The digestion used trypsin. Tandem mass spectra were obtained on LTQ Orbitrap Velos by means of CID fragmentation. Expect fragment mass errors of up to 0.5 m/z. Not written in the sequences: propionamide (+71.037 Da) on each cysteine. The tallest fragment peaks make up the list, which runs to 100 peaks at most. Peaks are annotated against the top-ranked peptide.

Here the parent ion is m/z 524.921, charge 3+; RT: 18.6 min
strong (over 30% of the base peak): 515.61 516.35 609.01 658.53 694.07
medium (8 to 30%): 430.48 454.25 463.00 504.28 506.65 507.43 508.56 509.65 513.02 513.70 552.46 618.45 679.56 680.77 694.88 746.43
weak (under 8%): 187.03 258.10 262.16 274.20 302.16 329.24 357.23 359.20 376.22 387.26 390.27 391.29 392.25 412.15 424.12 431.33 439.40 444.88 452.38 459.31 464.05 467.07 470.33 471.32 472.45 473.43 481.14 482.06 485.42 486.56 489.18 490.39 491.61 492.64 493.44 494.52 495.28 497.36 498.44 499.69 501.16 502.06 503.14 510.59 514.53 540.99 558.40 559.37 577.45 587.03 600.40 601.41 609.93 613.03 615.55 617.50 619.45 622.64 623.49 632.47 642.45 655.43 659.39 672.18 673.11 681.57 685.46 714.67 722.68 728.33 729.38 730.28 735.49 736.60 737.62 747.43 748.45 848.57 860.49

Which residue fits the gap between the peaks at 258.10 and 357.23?
Measured gap 99.13 versus residue mass 99.07: a match to valine (V).

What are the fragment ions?
y10²⁺ = 552.46; y11²⁺ +L = 609.01; y13²⁺ +AV = 694.07; y13³⁺ = 463.00; b2 +GE = 187.03; b3 +A = 258.10; b4 +V = 357.23; b5 +L = 470.33; y12²⁺ or y5 = 658.53

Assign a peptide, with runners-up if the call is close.
GEAVLSAGDDRHSMK, very high